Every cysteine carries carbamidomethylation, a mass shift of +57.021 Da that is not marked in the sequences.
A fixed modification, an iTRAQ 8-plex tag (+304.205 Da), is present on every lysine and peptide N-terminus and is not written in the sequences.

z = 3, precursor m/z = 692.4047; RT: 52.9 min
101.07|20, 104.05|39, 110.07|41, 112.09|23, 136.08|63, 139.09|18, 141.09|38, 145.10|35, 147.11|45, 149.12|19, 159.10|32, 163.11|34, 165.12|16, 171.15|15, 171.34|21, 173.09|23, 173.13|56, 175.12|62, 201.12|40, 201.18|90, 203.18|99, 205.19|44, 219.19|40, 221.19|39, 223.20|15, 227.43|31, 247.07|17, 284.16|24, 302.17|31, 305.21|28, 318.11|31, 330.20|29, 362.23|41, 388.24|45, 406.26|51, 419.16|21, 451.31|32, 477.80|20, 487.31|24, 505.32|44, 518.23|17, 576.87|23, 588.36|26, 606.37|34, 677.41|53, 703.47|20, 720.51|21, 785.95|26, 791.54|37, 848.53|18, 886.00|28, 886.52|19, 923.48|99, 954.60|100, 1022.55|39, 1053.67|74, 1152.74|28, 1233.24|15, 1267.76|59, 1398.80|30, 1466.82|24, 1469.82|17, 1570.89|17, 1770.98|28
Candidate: TVTAMDVVYALKR
Match probability: 0.99
Elemental formula: C79[13C]14H159N23[15N]2O25S | Monoisotopic mass: 2074.2070 Da | Intensity explained: 53% | Backbone bonds with an ion: 10 of 12 | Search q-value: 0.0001 | Observed mass: 2074.192 Da | Order taken from the database: A10-K12
Fragment ions:
175.12  y1
791.54  y4
954.60  y5
477.80  y5²⁺
1053.67  y6
1152.74  y7
576.87  y7²⁺
1267.76  y8
1398.80  y9
1570.89  y11
785.95  y11²⁺
406.26  b1
505.32  b2
606.37  b3
677.41  b4
923.48  b6
1022.55  b7
703.47  y3-NH3
487.31  b2-H2O
588.36  b3-H2O
173.09  internal-TA
173.13  internal-VT-CO
201.12  internal-VT
247.07  internal-MD
318.11  internal-AMD
419.16  internal-TAMD
104.05  immonium M
112.09  immonium R-NH3
136.08  immonium Y
305.21  cleaved tag

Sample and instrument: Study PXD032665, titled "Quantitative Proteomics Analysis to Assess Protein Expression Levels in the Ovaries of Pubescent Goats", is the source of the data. This one is from Capra hircus. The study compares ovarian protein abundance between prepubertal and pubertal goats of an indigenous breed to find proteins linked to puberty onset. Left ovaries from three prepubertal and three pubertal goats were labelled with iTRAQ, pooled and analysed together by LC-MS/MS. Recorded for this sample: strain: Anhui white goat; material: ovary; itraq mix: prepubertal and pubertal ovaries. Digest: trypsin. Instrument of acquisition: Q Exactive HF.